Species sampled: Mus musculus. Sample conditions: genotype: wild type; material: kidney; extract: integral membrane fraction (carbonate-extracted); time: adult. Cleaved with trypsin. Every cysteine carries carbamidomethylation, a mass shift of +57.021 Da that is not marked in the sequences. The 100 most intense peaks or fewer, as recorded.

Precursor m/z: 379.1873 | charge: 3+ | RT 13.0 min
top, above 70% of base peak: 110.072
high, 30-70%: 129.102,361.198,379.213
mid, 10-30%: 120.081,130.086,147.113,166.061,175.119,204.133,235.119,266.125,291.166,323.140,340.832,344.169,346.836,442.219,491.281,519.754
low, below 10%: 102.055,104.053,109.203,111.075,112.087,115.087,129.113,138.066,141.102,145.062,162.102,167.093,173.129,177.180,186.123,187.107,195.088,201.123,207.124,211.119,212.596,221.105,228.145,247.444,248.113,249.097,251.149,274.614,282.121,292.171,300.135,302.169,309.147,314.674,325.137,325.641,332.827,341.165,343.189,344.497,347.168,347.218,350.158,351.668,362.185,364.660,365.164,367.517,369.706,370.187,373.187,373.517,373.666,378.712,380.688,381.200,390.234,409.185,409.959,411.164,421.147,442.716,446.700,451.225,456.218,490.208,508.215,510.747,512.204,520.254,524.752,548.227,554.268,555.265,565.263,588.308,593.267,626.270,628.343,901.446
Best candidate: PHGSEHTVSGK (prob. 99%)
Modified residues: none; Chemical formula: C47H74N16O17; Calculated monoisotopic mass: 1134.5418 Da; Matched intensity: 53%; Bond coverage: 8 of 10; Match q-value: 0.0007
Matched peaks:
102.055: imm(E)
110.072: imm(H)
111.075: imm(H) isotope
129.102: y1-H2O
130.086: y1-NH3
145.062: int(GS)
147.113: y1
167.093: int(HG-CO)
173.129: int(TV-CO)
186.123: y2-H2O
187.107: y2-NH3
195.088: int(HG)
201.123: int(TV)
204.133: y2
207.124: a2
235.119: b2
282.121: int(HGS)
291.166: y3
292.171: y3 isotope
314.674: y6++
323.140: b6++
346.836: y10+++
347.168: y10+++ isotope
364.660: b7-H2O++
365.164: b7-H2O++ isotope
370.187: y7-H2O++
373.187: precursor-H2O+++
373.517: precursor-NH3+++
373.666: b7++
390.234: y4
411.164: int(HGSE)
442.219: y9-H2O++
451.225: y9++
490.208: b5-H2O
491.281: y5
508.215: b5
510.747: y10-H2O++
519.754: y10++
520.254: y10++ isotope
628.343: y6
901.446: y9